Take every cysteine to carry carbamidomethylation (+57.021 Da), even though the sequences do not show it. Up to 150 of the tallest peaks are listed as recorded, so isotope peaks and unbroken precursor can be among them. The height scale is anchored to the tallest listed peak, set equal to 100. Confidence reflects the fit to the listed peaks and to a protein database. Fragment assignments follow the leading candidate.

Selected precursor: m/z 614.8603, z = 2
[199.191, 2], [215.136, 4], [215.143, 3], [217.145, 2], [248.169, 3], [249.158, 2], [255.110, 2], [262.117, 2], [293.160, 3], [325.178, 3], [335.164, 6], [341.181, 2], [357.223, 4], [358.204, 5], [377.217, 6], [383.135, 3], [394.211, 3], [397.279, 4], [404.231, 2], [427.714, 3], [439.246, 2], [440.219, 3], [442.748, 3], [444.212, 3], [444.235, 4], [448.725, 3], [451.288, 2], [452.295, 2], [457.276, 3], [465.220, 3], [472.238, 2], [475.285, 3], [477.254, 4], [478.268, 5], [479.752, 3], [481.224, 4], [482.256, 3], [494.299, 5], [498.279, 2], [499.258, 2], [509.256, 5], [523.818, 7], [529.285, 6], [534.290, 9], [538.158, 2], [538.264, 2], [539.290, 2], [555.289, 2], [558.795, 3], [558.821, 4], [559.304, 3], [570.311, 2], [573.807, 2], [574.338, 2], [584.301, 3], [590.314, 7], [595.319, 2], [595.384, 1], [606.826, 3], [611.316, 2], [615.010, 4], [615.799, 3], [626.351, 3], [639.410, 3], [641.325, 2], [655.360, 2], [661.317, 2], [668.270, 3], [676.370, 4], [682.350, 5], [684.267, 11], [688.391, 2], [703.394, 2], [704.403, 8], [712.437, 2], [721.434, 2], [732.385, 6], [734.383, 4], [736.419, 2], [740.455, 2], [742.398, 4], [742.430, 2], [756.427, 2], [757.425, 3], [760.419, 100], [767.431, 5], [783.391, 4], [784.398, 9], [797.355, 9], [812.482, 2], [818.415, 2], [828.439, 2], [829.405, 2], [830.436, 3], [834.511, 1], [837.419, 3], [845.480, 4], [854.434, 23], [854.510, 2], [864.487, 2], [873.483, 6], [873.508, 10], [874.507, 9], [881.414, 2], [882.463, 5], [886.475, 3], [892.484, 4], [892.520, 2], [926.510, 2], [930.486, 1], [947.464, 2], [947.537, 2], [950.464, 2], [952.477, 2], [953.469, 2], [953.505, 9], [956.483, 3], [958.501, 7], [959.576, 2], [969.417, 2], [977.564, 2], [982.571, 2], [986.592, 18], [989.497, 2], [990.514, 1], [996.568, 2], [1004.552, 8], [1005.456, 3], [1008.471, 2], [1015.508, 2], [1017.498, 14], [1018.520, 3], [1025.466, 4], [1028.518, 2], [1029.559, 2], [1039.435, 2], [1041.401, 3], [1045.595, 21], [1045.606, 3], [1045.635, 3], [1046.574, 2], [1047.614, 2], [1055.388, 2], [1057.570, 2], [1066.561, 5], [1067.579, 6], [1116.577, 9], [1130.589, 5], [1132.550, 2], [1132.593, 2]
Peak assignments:
y4: 475.285
y5: 590.314
y6: 703.394
y7: 760.419
y8: 873.508
y9: 986.592
b6: 639.410
y3-H2O: 358.204
y4-H2O: 457.276
b4-H2O: 451.288
b7-H2O: 736.419
a2: 215.136
internal ILLG: 397.279
internal DVQT: 444.212
y8 13C: 874.507
Putative peptide: EILLGIDVQTK (confident)
Modifications: none
Chemical formula: C55H97N13O18
Calculated mass: 1227.7075 Da
Error: -1.1 ppm
Bonds covered: 6 of 10
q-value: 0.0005
Order taken from the database: E1-I2, V8-K11

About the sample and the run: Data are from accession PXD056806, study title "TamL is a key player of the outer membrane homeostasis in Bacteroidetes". Organism(s): Flavobacterium johnsoniae. Sample details: medium: CYE medium. Peptides were generated by digestion with trypsin. These spectra were measured on timsTOF Pro.